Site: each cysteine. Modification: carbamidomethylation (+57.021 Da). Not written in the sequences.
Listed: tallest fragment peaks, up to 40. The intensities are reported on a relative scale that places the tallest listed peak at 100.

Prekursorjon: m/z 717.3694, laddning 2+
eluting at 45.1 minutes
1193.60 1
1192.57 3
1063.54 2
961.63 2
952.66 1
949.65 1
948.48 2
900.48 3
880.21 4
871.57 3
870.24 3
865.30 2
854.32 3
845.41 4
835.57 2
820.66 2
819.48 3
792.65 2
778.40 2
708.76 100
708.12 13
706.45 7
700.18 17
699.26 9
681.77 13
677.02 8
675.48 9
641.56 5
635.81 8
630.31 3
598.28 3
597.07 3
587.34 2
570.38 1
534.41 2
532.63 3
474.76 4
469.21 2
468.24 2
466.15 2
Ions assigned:
* 468.24 = b4-H2O
* 474.76 = y8^2
* 587.34 = a5
* 597.07 = y10^2
* 598.28 = b5-NH3
* 635.81 = b11-NH3^2 or b11-H2O^2
* 706.45 = y6
* 708.76 = p-H2O^2
* 819.48 = y7
* 820.66 = y7 M+1
* 900.48 = b8
* 1192.57 = y10
* 1193.60 = y10 M+1
Leading candidate: QLEDELATMQKK (99%)
Molecular formula: C60H104N16O22S
Matched intensity: 54%
Bond coverage: 5 of 11
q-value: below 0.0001
Measured neutral mass: 1432.724 Da

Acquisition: The digesting enzyme was trypsin. Fragment masses are of low resolution, good to about 0.5 m/z.